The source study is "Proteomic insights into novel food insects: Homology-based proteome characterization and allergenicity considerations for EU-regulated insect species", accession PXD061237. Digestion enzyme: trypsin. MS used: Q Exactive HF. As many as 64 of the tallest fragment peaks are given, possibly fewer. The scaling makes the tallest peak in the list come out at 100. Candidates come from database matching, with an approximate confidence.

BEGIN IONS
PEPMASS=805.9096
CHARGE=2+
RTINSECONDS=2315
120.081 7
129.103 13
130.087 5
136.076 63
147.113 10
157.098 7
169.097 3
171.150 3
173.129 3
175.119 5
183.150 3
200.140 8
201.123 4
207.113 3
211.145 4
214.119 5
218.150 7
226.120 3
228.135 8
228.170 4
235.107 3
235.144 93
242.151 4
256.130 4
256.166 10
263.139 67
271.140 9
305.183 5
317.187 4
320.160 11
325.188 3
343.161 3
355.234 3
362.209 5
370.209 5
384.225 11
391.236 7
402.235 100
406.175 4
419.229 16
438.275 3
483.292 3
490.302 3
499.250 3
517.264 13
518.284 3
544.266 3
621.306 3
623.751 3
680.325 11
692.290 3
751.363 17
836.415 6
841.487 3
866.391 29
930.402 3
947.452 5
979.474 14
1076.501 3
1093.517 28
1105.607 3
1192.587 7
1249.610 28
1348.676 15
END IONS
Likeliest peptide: YVVGVNLDAYDPSAK
ID confidence: 0.99
Modified residues: none
Monoisotopic mass: 1609.7988 Da
Precursor error: +3.6 ppm
Share of listed intensity explained: 86%
Observed mass: 1609.805 Da
Order not shown by the fragments: Y1-V2
Identified fragments: 129.103 y1-18 | 130.087 y1-17 | 136.076 immonium Y | 147.113 y1 | 157.098 internal VG | 200.140 y2-18 | 201.123 y2-17 | 207.113 internal AY-28 | 214.119 internal VN | 218.150 y2 | 228.135 internal NL | 235.107 internal AY | 235.144 a2 | 256.130 internal PSA | 256.166 internal VVG | 263.139 b2 | 271.140 internal GVN | 305.183 y3 | 343.161 internal NLD | 355.234 internal VVGV | 362.209 b3 | 370.209 internal VGVN | 384.225 y4-18 | 391.236 a4 | 402.235 y4 | 419.229 b4 | 499.250 y5-18 | 517.264 y5 | 680.325 y6 | 751.363 y7 | 866.391 y8 | 979.474 y9 | 1076.501 y10-17 | 1093.517 y10 | 1192.587 y11 | 1249.610 y12 | 1348.676 y13